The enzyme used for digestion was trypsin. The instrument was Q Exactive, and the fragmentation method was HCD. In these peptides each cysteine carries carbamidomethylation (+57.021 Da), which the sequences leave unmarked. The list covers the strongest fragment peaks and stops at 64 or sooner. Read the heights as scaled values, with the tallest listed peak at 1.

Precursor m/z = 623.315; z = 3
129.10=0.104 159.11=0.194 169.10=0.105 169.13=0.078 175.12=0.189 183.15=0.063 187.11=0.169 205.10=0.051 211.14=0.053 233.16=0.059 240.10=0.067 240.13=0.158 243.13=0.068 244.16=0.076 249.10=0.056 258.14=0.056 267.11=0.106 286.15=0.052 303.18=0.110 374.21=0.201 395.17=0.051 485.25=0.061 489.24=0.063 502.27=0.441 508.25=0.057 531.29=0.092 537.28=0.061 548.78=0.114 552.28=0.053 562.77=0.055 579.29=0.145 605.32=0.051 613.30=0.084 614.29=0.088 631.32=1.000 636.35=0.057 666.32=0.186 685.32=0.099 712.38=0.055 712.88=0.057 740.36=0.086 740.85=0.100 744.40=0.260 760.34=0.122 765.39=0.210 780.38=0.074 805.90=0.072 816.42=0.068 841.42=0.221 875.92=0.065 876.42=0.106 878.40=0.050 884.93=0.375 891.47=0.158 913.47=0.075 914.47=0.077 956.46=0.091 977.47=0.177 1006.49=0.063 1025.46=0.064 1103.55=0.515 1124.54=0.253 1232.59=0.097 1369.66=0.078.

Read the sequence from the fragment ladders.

Taking the precursor at m/z 623.315 with its charge of 3+, we get a neutral mass of 1866.923 Da.

Take water plus a proton (19.018) as the start and read the y series from the C-terminus:
y1 175.12: +156.10 = R
y2 303.18: +128.06 = Q
y3 374.21: +71.03 = A
y4 502.27: +128.06 = Q
y5 631.32: +129.05 = E
y6 744.40: +113.08 = L/I
y7 891.47: +147.07 = F
y8 1006.49: +115.02 = D
y9 1103.55: +97.06 = P
y10 1232.59: +129.04 = E
y11 1369.66: +137.07 = H
Mass difference, last y ion to MH+: 498.27 = residues not identified by this step

Take a proton (1.007) as the start and read the b series from the N-terminus:
b2 187.11: +186.10 = a gap that fits S + V (order open)
b3 258.14: +71.03 = A
b(n) 636.35: +378.21 = residues not identified by this step
b(n) 765.39: +129.04 = E
b(n) 977.47: +212.08 = a gap that fits D + P (order open)
b(n) 1124.54: +147.07 = F

From b 258.14, y 1369.66 and the neutral mass: 241.14 = a gap that fits L/I + Q (order open)

Sequence with mass gaps: [186.10]A[241.14]HEPDFLEQAQR. L is written for L/I.

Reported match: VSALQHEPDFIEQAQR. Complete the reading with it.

VS weighs 186.100, for the gap of 186.10.
LQ weighs 241.143, for the gap of 241.14.
The peptide's calculated mass is 1866.922 Da.

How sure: firm, 99%
Assignments: {"159.11": "a2", "169.10": "b2-H2O", "175.12": "y1", "187.11": "b2", "240.13": "b3-H2O", "243.13": "int(IE)", "249.10": "int(HE-H2O)", "258.14": "b3", "267.11": "int(HE)", "286.15": "y2-NH3", "303.18": "y2", "374.21": "y3", "395.17": "int(QHE)", "485.25": "y4-NH3", "489.24": "b9++", "502.27": "y4", "508.25": "int(LQHE)", "552.28": "y9++", "562.77": "b10++", "613.30": "y5-H2O", "614.29": "y5-NH3", "631.32": "y5", "636.35": "b6", "685.32": "y11++", "740.36": "y12-H2O++", "740.85": "y12-NH3++", "744.40": "y6", "765.39": "b7", "805.90": "y13++", "841.42": "y14++", "875.92": "y15-H2O++", "876.42": "y15-NH3++", "884.93": "y15++", "891.47": "y7", "977.47": "b9", "1006.49": "y8", "1103.55": "y9", "1124.54": "b10", "1232.59": "y10", "1369.66": "y11"}